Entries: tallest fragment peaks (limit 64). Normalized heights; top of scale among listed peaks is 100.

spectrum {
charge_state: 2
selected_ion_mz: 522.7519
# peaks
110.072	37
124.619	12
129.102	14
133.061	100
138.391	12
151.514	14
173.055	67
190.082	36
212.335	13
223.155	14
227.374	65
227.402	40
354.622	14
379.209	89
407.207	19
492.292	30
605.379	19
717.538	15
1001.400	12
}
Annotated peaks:
| m/z | ion |
|---|---|
| 110.072 | immonium H |
| 133.061 | y1 |
| 173.055 | y2-NH3 |
| 190.082 | y2 |
| 379.209 | b3 |
| 492.292 | b4 |
| 605.379 | b5 |
Shortlist:
1) IQHILC(mmts)TGN 0.99
PTMs: methylthio (MMTS) blocking on C6
Molecular formula: C43H73N13O13S2
Calculated mass: 1043.4892 Da
Precursor error: +0.0 ppm
Bonds covered: 5 of 8
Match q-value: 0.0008
Taxon: Homo sapiens
Termini: one end was not made by the enzyme
Order taken from the database: I1-H3, C6-T7

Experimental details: The sample analysed here came from Homo sapiens. The study introduces a peroxisome-targeted 3XHA epitope tag (PEROXO-Tag) and an anti-HA immunoprecipitation workflow for rapid isolation of peroxisomes from HEK293T cells, characterised by proteomics. The sample: strain: HEK293T; material: whole-cell lysate; extract: none (whole-cell digest); pool: Control-PEROXO and HA-PEROXO cells combined, high pH fractionated. The proteins were cleaved with trypsin. Source instrument: Q Exactive HF-X.